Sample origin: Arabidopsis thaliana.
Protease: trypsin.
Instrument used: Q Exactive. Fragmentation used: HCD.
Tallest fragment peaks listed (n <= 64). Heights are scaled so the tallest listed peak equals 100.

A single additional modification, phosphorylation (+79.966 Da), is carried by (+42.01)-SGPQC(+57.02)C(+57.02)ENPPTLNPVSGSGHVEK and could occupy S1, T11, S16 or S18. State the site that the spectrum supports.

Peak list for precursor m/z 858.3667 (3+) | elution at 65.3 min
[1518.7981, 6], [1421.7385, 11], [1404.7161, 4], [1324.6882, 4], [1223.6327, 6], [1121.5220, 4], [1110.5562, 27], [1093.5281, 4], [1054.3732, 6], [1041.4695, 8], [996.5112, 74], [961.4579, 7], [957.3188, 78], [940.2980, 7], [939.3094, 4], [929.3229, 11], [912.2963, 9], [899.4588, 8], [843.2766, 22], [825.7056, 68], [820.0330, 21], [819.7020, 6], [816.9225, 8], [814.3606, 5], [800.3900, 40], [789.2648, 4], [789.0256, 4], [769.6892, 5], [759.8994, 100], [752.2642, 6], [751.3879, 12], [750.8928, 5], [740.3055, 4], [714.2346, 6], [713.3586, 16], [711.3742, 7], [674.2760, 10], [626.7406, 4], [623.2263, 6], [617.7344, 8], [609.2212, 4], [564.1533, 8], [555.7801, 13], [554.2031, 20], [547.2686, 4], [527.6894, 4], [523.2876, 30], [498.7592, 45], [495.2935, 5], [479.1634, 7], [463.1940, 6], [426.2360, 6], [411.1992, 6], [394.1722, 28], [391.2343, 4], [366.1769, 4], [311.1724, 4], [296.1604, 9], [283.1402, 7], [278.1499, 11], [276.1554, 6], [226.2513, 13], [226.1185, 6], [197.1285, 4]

There is a fit between y15++ at 759.8994, y19++ at 1041.4695 and y14+ at 1421.7385 and S1, and none between y15++ at 759.8994, y19++ at 1041.4695 and y14+ at 1421.7385 and T11. On the basis of y10++ at 498.7592, y15++ at 759.8994 and y10+ at 996.5112, the site that fits is S1, not S16. Evidence: y10++ at 498.7592, y15++ at 759.8994 and y10+ at 996.5112. Fits S1. Does not fit S18. Localized to S1: (+42.01)-S(+79.97)GPQC(+57.02)C(+57.02)ENPPTLNPVSGSGHVEK.

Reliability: 99%
Assigned peaks:
276.1554 → y2+
713.3586 → y7+
800.3900 → y8+
899.4588 → y9+
996.5112 → y10+
498.7592 → y10++
1110.5562 → y11+
555.7801 → y11++
1223.6327 → y12+
1324.6882 → y13+
1421.7385 → y14+
711.3742 → y14++
1518.7981 → y15+
759.8994 → y15++
816.9225 → y16++
961.4579 → y18++
1041.4695 → y19++
769.6892 → y21+++
1093.5281 → y11-NH3+
547.2686 → y11-NH3++
1404.7161 → y14-NH3+
750.8928 → y15-H2O++
751.3879 → y15-NH3++
394.1722 → b4-H3PO4+
554.2031 → b5-H3PO4+
714.2346 → b6-H3PO4+
843.2766 → b7-H3PO4+
957.3188 → b8-H3PO4+
1054.3732 → b9-H3PO4+
825.7056 → prec-H3PO4+++
197.1285 → int. PV
226.1185 → int. PQ
278.1499 → int. PPT-H2O
283.1402 → int. GPQ
296.1604 → int. PPT
311.1724 → int. NPV
366.1769 → int. HVE
426.2360 → int. PTLN
523.2876 → int. PPTLN
564.1533 → int. C(+57.02)C(+57.02)EN
789.2648 → int. PQC(+57.02)C(+57.02)EN